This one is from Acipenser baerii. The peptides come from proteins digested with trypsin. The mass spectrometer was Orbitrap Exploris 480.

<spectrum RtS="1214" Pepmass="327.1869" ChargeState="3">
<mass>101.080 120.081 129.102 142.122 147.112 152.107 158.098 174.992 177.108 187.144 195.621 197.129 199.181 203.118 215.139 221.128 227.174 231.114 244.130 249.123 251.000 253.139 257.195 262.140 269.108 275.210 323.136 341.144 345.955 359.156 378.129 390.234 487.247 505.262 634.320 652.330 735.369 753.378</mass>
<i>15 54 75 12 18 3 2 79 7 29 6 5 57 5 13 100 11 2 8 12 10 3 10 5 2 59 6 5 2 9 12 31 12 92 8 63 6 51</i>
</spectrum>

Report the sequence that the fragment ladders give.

Precursor (3+) at m/z 327.1869: neutral mass 978.539 Da.

Stepping through the y ions from the C-terminus, beginning from water plus a proton (19.018):
y1 147.112: +128.094 = K
y2 275.210: +128.098 = K
y3 390.234: +115.024 = D
y4 505.262: +115.028 = a gap consistent with D
y5 652.330: +147.068 = F
y6 753.378: +101.048 = T
Gap between the last y ion and the whole peptide (MH+): 226.17 = a gap consistent with L/I + L/I

That gives [226.17 Da]TF[115.028 Da]DKK; these steps do not settle the rest.

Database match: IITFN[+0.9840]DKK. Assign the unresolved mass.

226.17: II, 226.168 by calculation
115.028: N[+0.9840], 115.027 by calculation
Its calculated mass is 978.539 Da, and the precursor gives 978.539.

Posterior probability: 0.99
Labelled peaks:
* 120.081 = imm. F
* 129.102 = y1-H2O
* 147.112 = y1
* 187.144 = int(IT-CO)
* 195.621 = y3(2+)
* 197.129 = int(IT-H2O)
* 199.181 = a2
* 215.139 = int(IT)
* 221.128 = int(TF-CO)
* 227.174 = b2
* 231.114 = int(TF-H2O)
* 244.130 = y4-H2O(2+)
* 249.123 = int(TF)
* 253.139 = y4(2+)
* 257.195 = y2-H2O
* 275.210 = y2
* 359.156 = int(N[+0.9840]DK)
* 378.129 = int(FN[+0.9840]D)
* 390.234 = y3
* 487.247 = y4-H2O
* 505.262 = y4
* 634.320 = y5-H2O
* 652.330 = y5
* 735.369 = y6-H2O
* 753.378 = y6